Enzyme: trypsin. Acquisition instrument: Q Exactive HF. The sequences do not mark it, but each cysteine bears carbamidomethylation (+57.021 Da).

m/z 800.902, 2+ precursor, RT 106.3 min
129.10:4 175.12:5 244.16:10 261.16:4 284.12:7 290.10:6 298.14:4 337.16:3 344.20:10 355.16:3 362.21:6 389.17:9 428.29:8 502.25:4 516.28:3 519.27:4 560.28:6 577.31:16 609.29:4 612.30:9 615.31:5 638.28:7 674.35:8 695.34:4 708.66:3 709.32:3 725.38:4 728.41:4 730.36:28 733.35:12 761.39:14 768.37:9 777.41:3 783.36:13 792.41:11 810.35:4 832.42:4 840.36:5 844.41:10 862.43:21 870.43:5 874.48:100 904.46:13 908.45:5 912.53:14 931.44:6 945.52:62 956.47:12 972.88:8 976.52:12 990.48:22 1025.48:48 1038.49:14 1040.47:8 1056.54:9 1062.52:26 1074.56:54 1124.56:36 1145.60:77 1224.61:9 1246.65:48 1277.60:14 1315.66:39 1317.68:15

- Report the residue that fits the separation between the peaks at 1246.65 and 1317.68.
  The interval measures 71.03 and matches alanine (A), residue mass 71.04.

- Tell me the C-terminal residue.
  Arginine, symbol R.

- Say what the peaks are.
  175.12 y1
577.31 y5
874.48 y8
945.52 y9
1074.56 y10
1145.60 y11
1246.65 y12
1317.68 y13
284.12 b3
355.16 b4
560.28 y5-NH3
1056.54 y10-H2O
615.31 y12-NH3++
638.28 b7-H2O
709.32 b8-H2O
298.14 internal PEA

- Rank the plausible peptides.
  GPEATAEAPSLPGFTR
Posterior probability: 99%
Alternatives: none in contention